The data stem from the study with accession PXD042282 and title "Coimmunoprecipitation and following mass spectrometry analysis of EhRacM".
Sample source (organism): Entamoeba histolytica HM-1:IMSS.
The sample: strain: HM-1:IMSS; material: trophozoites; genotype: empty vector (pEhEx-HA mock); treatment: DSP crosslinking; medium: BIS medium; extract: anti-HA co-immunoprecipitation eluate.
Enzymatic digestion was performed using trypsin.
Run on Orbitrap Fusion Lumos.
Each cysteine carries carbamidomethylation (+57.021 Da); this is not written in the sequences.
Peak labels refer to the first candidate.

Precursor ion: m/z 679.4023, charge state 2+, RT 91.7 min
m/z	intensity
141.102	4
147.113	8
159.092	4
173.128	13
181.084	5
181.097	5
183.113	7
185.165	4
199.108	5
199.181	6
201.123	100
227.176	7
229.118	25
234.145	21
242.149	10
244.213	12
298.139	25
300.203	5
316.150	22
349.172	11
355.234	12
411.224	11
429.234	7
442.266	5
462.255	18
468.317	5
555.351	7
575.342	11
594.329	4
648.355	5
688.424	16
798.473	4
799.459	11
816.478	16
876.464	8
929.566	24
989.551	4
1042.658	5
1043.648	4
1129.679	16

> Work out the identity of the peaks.
147.113 y1 | 199.181 int. LL-28 | 201.123 a2 | 227.176 int. LL | 229.118 b2 | 234.145 y2 | 242.149 int. LQ | 298.139 b3-18 | 316.150 b3 | 349.172 y3 | 355.234 int. LLQ | 411.224 b4-18 | 429.234 b4 | 442.266 int. SLLQ | 462.255 y4 | 468.317 int. LLQL | 575.342 y5 | 688.424 y6 | 798.473 y7-18 | 799.459 y7-17 | 816.478 y7 | 929.566 y8 | 1042.658 y9 | 1129.679 y10

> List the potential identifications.
DISLLQLILDSK, confident, 99%

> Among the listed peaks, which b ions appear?
b2, b3 and b4.

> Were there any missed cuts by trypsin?
Zero.

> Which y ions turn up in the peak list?
y1, y2, y3, y4, y5, y6, y7, y8, y9 and y10.

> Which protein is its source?
Importin alpha, putative (EHI_025350, C4M322), residues 336 to 347.